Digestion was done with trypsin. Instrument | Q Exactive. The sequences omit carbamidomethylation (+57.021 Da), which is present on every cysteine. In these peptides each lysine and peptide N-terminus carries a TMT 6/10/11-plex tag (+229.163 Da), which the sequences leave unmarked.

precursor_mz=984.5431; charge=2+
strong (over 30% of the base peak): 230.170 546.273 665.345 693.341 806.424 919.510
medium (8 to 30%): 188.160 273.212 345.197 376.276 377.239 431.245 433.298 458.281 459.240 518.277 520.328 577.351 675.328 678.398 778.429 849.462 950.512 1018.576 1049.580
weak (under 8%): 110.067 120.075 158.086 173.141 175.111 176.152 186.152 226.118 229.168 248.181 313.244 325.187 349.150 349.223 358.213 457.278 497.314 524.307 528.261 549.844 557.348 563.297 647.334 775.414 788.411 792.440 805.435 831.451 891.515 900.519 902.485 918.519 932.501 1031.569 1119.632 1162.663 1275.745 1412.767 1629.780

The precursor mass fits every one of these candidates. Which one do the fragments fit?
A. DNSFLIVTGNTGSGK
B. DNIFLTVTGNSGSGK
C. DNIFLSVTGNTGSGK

Option: A; peptide: DNSFLIVTGNTGSGK.

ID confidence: 0.99
Peak labels:
tag ion: 230.170
b1+: 345.197
internal NSF: 349.150
y1+: 376.276
a2+: 431.245
y2+: 433.298
b2+: 459.240
a3+: 518.277
y3+: 520.328
b3-H2O+: 528.261
b3+: 546.273
y4+: 577.351
a4+: 665.345
b4-H2O+: 675.328
y5+: 678.398
b4+: 693.341
y6-NH3+: 775.414
a5+: 778.429
b5-H2O+: 788.411
y6+: 792.440
b5+: 806.424
y7-H2O+: 831.451
y7+: 849.462
a6+: 891.515
b6-NH3+: 902.485
b6+: 919.510
y8-H2O+: 932.501
y8+: 950.512
b7+: 1018.576
y9-H2O+: 1031.569
y9+: 1049.580
b8+: 1119.632
y10+: 1162.663
y11+: 1275.745